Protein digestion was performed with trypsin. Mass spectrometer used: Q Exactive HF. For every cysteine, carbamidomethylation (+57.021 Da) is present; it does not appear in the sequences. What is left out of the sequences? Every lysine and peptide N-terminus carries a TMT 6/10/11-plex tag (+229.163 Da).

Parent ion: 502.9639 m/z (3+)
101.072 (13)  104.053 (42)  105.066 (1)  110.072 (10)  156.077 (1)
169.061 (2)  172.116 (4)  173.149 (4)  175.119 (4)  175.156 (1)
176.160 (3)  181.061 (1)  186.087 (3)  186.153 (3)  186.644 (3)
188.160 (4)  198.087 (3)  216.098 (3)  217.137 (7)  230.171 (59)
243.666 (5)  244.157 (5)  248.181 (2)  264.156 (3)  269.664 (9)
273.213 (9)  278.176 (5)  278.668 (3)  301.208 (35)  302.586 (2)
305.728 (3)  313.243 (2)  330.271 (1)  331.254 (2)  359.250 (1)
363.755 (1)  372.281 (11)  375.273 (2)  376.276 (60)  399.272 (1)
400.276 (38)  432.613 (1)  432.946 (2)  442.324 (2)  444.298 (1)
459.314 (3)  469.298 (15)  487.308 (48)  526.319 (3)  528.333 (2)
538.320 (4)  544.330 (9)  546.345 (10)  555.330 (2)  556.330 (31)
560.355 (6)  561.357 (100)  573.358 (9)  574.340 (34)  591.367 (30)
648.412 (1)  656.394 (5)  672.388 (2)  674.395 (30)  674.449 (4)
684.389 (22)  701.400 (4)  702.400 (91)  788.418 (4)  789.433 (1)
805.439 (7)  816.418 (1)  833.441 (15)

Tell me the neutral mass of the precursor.
The value is 1505.870 Da, the product of (m/z − 1.00728) and 3.

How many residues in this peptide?
It has 10 residues.

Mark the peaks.
mz,ion
101.07,imm. Q
104.05,imm. M
186.09,internal-GQ
198.09,internal-SQ-H2O
216.10,internal-SQ
230.17,intact tag
244.16,y(2)-NH3++
273.21,a(1)
301.21,b(1)
359.25,y(1)-NH3
372.28,a(2)
376.28,y(1)
400.28,b(2)
459.31,a(3)
469.30,b(3)-H2O
487.31,b(3)
544.33,y(3)-NH3
546.35,a(4)
556.33,b(4)-H2O
561.36,y(3)
574.34,b(4)
684.39,b(5)-H2O
702.40,b(5)
816.42,b(6)-NH3
833.44,b(6)

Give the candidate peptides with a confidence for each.
AVSSQMIGQK
Confidence in the match: 0.99